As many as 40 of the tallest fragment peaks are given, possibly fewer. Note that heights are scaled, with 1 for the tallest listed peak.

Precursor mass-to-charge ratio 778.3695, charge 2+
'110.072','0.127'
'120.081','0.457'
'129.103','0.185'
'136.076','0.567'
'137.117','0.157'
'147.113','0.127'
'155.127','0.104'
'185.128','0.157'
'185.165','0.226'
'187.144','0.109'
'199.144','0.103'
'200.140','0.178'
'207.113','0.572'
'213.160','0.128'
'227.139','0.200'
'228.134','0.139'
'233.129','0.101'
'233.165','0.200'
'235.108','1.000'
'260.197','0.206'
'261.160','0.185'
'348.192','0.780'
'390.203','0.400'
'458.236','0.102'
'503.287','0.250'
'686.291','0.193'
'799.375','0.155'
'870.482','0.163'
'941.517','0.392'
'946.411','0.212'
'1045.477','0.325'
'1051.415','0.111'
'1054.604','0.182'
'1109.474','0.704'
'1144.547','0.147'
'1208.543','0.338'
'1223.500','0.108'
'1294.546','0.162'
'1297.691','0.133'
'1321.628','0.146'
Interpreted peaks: 155.127: y1 +K[Label:13C(6)15N(2)]; 458.236: y4 +SSE; 686.291: y5 +C[Nethylmaleimide]; 799.375: y6 +I; 946.411: y7 +M[Oxidation]; 1109.474: y8 +Y; 1208.543: y9 +V; 1321.628: y10 +L; 235.108: b2 +AY; 348.192: b3 +L; 137.117: y1-H2O; 1045.477: y8-CH4SO; 1144.547: y9-CH4SO; 207.113: a2; 185.165: int. LV-CO; 213.160: int. LV; 136.076: immonium Y
Leading candidate: AYLVYM[Oxidation]IC[Nethylmaleimide]SSEK[Label:13C(6)15N(2)]
Chance of being right: 99%
Modifications: oxidation on M6, N-ethylmaleimide on C8 and a heavy SILAC label on K12; Calculated monoisotopic mass: 1554.7190 Da; Error: +3.5 ppm; Share of listed intensity explained: 57%; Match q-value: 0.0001; Source protein: Proline dehydrogenase 1, mitochondrial (slgA, Q04499); Organism: Drosophila melanogaster

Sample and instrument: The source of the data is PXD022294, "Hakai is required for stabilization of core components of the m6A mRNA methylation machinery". Sampled organism(s): Drosophila melanogaster. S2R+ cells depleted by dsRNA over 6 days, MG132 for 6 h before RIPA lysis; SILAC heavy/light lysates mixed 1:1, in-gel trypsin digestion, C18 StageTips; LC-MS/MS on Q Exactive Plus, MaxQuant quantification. Proteins were digested with trypsin. MS/MS on Q Exactive Plus, fragmentation by HCD.